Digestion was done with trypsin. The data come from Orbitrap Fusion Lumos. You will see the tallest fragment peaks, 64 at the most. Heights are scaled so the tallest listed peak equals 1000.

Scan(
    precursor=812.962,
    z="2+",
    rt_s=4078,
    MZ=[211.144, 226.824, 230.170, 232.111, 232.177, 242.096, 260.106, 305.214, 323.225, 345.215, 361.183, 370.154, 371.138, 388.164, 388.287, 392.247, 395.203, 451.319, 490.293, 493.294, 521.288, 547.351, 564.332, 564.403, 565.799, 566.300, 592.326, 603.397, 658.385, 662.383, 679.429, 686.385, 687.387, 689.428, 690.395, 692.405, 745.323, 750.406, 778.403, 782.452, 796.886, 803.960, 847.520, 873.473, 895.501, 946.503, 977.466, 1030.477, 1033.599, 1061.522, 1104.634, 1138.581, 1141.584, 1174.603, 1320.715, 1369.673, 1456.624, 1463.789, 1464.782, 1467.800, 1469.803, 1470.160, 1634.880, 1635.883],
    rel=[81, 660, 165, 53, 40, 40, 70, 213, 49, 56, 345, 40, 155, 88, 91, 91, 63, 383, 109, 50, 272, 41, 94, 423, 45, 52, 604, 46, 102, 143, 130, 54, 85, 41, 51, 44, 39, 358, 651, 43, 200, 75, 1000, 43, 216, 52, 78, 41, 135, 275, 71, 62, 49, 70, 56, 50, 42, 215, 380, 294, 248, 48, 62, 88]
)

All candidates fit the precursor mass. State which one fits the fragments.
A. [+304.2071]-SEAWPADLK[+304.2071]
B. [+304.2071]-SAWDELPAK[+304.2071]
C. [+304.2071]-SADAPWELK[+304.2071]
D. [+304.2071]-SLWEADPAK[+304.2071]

A, namely [+304.2071]-SEAWPADLK[+304.2071]. Count the b and y ions that match: 12 for A, 3 for B, 5 for C and 3 for D.

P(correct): 99%
Fragment matches:
- 305.21: cleaved tag
- 392.25: b1+
- 451.32: y1+
- 493.29: a2+
- 521.29: b2+
- 564.33: a3+
- 564.40: y2+
- 592.33: b3+
- 679.43: y3+
- 750.41: a4+
- 778.40: b4+
- 803.96: precursor-H2O++
- 847.52: y5+
- 1033.60: y6+
- 1061.52: b7+
- 1104.63: y7+
- 1174.60: b8+